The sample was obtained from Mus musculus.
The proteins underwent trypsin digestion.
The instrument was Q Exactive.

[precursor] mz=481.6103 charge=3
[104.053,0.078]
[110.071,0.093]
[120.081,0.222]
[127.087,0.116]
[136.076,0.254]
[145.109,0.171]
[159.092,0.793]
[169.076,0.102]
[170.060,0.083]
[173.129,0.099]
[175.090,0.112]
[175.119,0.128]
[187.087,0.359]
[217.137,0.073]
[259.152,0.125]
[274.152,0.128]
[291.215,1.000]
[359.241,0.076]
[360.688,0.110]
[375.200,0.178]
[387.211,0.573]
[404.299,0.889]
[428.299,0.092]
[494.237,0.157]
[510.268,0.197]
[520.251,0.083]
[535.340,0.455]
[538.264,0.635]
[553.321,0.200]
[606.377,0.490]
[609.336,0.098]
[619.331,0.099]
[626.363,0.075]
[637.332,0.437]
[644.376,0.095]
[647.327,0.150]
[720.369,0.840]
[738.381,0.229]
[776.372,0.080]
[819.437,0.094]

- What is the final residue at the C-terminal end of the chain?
  The residue is lysine (K).

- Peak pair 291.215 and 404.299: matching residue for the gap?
  The interval measures 113.084 and matches leucine or isoleucine (L/I), residue mass 113.084.

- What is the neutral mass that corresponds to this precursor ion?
  Taking the proton mass 1.00728 off the m/z and then multiplying by 3 gives 1441.809 Da.

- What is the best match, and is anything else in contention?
  (itraq4)-ETYVTVAMLK(itraq4)
Confidence: 0.99

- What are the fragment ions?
  104.053 → Imm-M
136.076 → Imm-Y
145.109 → tag ion
274.152 → b(1)
291.215 → y(1)
375.200 → b(2)
404.299 → y(2)
510.268 → a(3)
520.251 → b(3)-H2O
535.340 → y(3)
538.264 → b(3)
606.377 → y(4)
609.336 → a(4)
637.332 → b(4)
720.369 → b(5)-H2O
738.381 → b(5)
819.437 → b(6)-H2O

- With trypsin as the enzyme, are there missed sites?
  Missed cleavages: none.

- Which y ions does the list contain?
  y1, y2, y3 and y4.

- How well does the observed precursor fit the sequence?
  The theoretical value, m/z 481.6104, yields a relative error of -0.2 ppm.